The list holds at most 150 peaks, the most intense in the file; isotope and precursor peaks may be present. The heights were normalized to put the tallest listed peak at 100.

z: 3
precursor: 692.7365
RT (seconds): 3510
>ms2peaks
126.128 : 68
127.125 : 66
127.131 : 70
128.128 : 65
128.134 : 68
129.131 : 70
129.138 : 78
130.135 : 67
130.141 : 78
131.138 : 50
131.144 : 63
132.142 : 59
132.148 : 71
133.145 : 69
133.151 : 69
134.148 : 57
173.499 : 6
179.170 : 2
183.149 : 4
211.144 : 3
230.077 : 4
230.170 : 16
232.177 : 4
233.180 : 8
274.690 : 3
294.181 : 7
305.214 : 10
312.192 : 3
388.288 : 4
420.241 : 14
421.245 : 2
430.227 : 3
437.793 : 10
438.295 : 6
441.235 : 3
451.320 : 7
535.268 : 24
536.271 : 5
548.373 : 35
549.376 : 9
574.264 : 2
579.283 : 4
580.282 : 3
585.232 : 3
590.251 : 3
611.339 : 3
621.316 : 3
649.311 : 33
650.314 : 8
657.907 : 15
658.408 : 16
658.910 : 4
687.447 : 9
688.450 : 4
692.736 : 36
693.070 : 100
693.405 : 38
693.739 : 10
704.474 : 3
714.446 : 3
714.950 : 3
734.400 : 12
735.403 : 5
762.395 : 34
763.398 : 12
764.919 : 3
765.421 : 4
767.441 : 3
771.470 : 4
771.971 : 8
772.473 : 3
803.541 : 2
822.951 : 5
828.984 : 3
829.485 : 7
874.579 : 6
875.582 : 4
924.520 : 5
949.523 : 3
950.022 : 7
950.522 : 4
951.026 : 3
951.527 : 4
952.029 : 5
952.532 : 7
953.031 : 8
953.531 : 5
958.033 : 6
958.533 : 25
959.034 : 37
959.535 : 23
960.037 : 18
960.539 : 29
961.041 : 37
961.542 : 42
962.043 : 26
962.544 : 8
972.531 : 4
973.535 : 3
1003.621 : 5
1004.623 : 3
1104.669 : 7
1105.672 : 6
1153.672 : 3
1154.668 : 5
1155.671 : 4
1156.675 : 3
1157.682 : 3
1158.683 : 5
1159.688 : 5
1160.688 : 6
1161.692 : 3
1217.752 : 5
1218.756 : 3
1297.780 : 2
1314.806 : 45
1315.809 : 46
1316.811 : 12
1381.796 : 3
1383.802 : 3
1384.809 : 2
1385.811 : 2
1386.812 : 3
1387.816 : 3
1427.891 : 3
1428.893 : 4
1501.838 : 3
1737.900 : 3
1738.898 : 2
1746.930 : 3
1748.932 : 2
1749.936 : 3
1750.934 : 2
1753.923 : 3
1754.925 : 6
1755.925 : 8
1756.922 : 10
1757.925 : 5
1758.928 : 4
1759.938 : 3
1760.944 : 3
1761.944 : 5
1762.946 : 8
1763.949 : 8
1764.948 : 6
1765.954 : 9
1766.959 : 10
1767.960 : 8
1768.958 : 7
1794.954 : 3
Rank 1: (tmtpro)-DDNLPLTEAVRPK(tmtpro) (confidence 99%)
Elemental formula: C79[13C]14H156N20[15N]4O28; Precursor error: +0.2 ppm; Explained intensity: 69%; Bonds covered: 12 of 12; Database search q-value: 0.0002; Observed mass: 2075.188 Da
Labelled peaks: 451.320: y1, 548.373: y2, 274.690: y2++, 704.474: y3, 803.541: y4, 874.579: y5, 437.793: y5++, 1003.621: y6, 1104.669: y7, 1217.752: y8, 1314.806: y9, 657.907: y9++, 1427.891: y10, 714.446: y10++, 771.470: y11++, 828.984: y12++, 420.241: b1, 535.268: b2, 649.311: b3, 762.395: b4, 972.531: b6, 764.919: b11++, 687.447: y3-NH3, 1297.780: y9-NH3, 621.316: a3, 734.400: a4, 692.736: precursor+++, 294.181: internal PLT-H2O, 312.192: internal PLT, 441.235: internal PLTE, 611.339: internal PLTEAV, 305.214: whole tag, 126.128: reporter, 127.125: reporter, 127.131: reporter, 128.128: reporter, 128.134: reporter, 129.131: reporter, 129.138: reporter, 130.135: reporter, 130.141: reporter, 131.138: reporter, 131.144: reporter, 132.142: reporter, 132.148: reporter, 133.145: reporter, 133.151: reporter, 134.148: reporter, 421.245: b1 13C, 438.295: y5++ 13C, 536.271: b2 13C, 549.376: y2 13C, 650.314: b3 13C, 658.408: y9++ 13C, 658.910: y9++ 13C2, 688.450: y3-NH3 13C, 714.950: y10++ 13C, 735.403: a4 13C, 763.398: b4 13C, 765.421: b11++ 13C, 829.485: y12++ 13C, 875.582: y5 13C, 973.535: b6 13C, 1004.623: y6 13C, 1105.672: y7 13C, 1218.756: y8 13C, 1315.809: y9 13C, 1316.811: y9 13C2, 1428.893: y10 13C

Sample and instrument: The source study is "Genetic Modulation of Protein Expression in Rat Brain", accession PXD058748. The biological material was derived from Rattus norvegicus. Protein digestion was performed with trypsin. Fragmentation by HCD; spectra measured on Orbitrap Fusion.